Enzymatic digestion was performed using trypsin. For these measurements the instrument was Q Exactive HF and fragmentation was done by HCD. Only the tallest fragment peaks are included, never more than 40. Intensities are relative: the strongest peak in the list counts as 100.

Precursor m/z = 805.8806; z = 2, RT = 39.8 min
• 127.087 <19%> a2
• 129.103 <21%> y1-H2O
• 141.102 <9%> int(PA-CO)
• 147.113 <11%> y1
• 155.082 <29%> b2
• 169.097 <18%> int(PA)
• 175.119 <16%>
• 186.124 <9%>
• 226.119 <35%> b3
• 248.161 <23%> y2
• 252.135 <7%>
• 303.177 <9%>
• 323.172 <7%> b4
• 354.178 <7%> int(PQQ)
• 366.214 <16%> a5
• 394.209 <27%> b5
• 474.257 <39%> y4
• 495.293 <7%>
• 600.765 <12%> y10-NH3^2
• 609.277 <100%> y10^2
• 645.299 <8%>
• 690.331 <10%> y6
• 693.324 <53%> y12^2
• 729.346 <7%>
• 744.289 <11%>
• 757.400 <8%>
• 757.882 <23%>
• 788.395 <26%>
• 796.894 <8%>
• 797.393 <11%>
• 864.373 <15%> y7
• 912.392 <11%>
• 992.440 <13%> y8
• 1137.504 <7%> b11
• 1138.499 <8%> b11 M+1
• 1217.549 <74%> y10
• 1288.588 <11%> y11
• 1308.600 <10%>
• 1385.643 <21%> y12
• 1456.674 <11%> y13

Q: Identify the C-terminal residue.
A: Lysine, i.e. K.

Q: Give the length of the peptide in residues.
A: The peptide has 15 residues.

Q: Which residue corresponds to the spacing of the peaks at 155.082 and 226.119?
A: The gap amounts to 71.037; the matching residue is alanine (A) at residue mass 71.037.

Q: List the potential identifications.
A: GPAPAPQQC[Propionamide]SEPETK
Match confidence: probable

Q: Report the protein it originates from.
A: Rab-like protein 6 (RABL6, Q3YEC7), residues 483 to 497.